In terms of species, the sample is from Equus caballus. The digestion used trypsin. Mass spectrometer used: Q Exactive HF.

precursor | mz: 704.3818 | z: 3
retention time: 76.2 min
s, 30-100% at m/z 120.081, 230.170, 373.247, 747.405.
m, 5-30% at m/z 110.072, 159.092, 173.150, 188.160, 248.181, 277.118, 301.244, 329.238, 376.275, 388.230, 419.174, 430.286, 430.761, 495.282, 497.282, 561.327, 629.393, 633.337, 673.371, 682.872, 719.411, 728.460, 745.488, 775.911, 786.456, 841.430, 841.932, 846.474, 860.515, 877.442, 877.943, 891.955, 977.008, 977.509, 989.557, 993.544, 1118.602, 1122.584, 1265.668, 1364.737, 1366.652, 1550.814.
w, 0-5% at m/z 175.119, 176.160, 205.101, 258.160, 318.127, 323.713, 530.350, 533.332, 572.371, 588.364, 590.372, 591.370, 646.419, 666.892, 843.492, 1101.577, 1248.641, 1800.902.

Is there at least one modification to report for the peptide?
Yes, namely a TMT 6/10/11-plex tag on the N-terminus and a TMT 6/10/11-plex tag on K14.

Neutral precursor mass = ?
A neutral mass of 2110.124 Da follows from (m/z − 1.00728) × 3.

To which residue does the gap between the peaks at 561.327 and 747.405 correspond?
Taking the difference yields 186.078, in agreement with tryptophan (W), residue mass 186.079.

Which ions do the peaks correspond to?
y1 (376.275), y4 (646.419), y4++ (323.713), y5 (745.488), y5++ (373.247), y6 (860.515), y6++ (430.761), y7 (989.557), y7++ (495.282), y8 (1118.602), y9 (1265.668), y9++ (633.337), y10 (1364.737), y10++ (682.872), y11 (1550.814), y11++ (775.911), y12++ (841.430), y13++ (891.955), b1 (329.238), b2 (430.286), b3 (561.327), b4 (747.405), b5 (846.474), b6 (993.544), b7 (1122.584), b9 (1366.652), y3-NH3 (572.371), y4-NH3 (629.393), y5-NH3 (728.460), y6-NH3 (843.492), y8-NH3 (1101.577), y9-NH3 (1248.641), a1 (301.244), a3 (533.332), a4 (719.411), internal FE (277.118), internal MW (318.127), internal TMW (419.174), F immonium (120.081), W immonium (159.092), whole tag (230.170), y12++ iso1 (841.932)

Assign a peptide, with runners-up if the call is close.
[+229.1629]-VTMWVFEEDVGGRK[+229.1629]
Probability correct: 0.99

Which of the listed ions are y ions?
y1, y4, y5, y6, y7, y8, y9, y10, y11, y12 and y13.

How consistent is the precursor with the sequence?
theoretical_mz=704.3835; error=-2.4 ppm.